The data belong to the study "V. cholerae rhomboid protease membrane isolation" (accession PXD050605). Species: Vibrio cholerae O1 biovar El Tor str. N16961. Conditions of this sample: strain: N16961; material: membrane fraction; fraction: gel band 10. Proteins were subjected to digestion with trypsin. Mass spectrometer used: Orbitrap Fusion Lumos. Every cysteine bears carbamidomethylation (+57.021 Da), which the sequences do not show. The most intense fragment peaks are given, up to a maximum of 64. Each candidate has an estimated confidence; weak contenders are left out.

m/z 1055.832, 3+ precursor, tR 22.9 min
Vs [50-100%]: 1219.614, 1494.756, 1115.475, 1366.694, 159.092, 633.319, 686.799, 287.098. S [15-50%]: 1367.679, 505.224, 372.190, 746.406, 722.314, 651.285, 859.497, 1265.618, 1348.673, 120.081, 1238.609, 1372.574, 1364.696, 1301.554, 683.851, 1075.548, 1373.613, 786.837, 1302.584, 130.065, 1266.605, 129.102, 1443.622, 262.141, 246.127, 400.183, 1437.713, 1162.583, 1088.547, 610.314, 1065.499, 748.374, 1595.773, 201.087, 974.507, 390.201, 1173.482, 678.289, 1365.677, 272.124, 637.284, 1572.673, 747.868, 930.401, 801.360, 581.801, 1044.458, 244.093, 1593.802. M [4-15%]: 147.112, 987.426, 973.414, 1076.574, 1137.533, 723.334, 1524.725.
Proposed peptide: NGNIYTHEGEWAAEVGAFGSTDLLKDQDK - 99%
PTMs: none
Chemical formula: C138H205N37O49
Calculated mass: 3164.4687 Da
Cleavages seen: 19 of 28
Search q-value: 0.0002
Organism: Vibrio cholerae
Neutral mass: 3164.474 Da
Residues the ladder does not order: N1-E10
Peak assignments: 147.11 y1; 262.14 y2; 390.20 y3; 505.22 y4; 633.32 y5; 746.41 y6; 859.50 y7; 974.51 y8; 1075.55 y9; 1162.58 y10; 581.80 y10 2+; 1219.61 y11; 610.31 y11 2+; 1366.69 y12; 683.85 y12 2+; 1437.71 y13; 1494.76 y14; 747.87 y14 2+; 1593.80 y15; 1115.48 b10; 1301.55 b11; 651.29 b11 2+; 1372.57 b12; 686.80 b12 2+; 1443.62 b13; 722.31 b13 2+; 1572.67 b14; 786.84 b14 2+; 129.10 y1-H2O; 372.19 y3-H2O; 1348.67 y12-H2O; 678.29 b12-NH3 2+; 201.09 int AE; 244.09 int DQ; 272.12 int AAE; 120.08 F immonium; 159.09 W immonium; 748.37 y14 2+ isotope